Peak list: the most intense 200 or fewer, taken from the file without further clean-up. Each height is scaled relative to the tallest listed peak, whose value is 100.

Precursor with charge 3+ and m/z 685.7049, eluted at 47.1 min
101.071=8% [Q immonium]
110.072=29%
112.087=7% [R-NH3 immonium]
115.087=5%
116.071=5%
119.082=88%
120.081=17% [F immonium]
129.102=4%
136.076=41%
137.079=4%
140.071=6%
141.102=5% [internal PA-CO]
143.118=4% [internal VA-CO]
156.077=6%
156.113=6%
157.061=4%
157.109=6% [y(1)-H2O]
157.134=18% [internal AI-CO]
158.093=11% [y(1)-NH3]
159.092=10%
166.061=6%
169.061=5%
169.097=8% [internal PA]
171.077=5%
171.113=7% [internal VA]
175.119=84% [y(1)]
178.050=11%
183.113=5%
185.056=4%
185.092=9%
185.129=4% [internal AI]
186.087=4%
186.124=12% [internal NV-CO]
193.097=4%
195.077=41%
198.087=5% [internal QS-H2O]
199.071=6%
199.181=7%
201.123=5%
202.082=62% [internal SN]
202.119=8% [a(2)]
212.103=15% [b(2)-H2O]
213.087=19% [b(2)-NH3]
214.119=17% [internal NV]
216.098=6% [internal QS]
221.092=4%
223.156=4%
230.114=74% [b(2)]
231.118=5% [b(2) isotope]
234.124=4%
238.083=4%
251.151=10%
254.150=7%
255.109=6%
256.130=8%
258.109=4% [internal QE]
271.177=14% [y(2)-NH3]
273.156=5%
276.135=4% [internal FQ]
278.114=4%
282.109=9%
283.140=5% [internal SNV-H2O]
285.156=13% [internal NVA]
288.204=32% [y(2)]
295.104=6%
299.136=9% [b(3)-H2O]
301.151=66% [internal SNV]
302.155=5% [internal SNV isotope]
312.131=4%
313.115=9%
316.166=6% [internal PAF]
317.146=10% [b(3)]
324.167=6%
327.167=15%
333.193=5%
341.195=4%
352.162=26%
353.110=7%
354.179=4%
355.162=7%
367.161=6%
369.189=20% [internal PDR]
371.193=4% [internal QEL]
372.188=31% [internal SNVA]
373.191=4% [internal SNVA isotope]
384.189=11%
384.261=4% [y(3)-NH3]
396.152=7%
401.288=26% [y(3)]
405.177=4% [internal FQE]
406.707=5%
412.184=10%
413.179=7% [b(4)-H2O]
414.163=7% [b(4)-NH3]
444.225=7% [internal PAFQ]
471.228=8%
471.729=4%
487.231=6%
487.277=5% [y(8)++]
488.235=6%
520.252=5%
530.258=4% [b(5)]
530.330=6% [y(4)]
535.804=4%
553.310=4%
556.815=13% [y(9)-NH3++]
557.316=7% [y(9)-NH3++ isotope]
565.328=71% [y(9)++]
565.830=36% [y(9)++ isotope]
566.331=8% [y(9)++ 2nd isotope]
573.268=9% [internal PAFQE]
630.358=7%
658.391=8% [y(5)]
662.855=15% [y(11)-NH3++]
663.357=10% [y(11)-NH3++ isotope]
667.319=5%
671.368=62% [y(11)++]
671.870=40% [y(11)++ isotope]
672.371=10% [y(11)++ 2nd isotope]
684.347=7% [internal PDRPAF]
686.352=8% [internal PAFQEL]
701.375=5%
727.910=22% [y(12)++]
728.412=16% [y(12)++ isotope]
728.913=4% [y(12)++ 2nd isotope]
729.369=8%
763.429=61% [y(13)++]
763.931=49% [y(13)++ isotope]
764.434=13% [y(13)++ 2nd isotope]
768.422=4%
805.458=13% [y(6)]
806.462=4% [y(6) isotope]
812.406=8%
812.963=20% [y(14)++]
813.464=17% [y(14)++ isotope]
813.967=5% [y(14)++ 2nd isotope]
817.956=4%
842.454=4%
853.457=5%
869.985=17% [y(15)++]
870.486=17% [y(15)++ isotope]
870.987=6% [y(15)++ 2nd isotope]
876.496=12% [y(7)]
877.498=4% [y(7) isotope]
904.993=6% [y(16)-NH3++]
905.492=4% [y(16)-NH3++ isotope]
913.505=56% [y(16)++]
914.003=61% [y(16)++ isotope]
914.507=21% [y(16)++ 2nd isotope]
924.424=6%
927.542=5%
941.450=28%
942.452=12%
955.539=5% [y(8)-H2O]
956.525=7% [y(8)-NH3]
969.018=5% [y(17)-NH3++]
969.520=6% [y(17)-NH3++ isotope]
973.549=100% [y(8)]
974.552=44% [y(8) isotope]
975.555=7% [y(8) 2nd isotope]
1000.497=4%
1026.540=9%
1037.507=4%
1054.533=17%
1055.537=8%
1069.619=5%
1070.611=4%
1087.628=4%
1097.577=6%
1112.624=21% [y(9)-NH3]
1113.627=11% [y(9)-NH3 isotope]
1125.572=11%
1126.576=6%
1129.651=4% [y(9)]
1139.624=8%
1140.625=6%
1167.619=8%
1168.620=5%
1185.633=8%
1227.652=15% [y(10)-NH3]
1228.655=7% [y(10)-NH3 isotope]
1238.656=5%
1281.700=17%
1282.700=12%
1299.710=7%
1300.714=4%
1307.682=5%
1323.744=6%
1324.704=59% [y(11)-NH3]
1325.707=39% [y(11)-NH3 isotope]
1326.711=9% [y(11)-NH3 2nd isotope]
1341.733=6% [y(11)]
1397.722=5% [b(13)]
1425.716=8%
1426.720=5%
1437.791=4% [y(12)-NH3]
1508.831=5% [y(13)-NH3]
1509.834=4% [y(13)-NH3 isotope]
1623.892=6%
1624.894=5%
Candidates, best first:
  TQSNVAIPDRPAFQELIR | secure, 99%
Mods: none | Theoretical neutral mass: 2054.0909 Da | Intensity explained: 68% | Cleavage: one end was not made by the enzyme | Order taken from the database: T1-Q2, P8-D9

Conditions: The sample was obtained from Scylla paramamosain. The digest was prepared with trypsin. Measured on Orbitrap Fusion Lumos (HCD).